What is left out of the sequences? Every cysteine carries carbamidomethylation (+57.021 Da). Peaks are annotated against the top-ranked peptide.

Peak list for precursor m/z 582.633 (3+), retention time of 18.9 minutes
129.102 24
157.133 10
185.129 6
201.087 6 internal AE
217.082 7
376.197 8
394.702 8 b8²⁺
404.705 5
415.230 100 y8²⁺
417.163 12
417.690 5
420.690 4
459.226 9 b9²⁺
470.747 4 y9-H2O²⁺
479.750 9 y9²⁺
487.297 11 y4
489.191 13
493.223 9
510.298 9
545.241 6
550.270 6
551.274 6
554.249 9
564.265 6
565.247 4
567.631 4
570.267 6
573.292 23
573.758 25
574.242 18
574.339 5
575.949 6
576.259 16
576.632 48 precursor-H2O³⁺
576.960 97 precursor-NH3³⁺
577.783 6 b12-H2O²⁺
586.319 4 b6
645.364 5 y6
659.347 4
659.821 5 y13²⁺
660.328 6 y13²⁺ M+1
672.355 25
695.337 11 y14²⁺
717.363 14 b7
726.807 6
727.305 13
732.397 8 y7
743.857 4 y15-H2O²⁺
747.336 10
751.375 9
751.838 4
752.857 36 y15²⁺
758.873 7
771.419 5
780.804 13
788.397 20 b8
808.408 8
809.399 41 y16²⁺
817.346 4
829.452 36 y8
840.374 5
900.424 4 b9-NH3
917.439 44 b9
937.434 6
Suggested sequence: KIDAGTMAEPSASPSKR (confidence 0.99)
Monoisotopic mass: 1744.8778 Da | Bond coverage: 11 of 16 | Measured neutral mass: 1744.877 Da

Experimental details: Sample conditions: run type: standard. Frag. method: HCD. Origin: chemical peptide synthesis.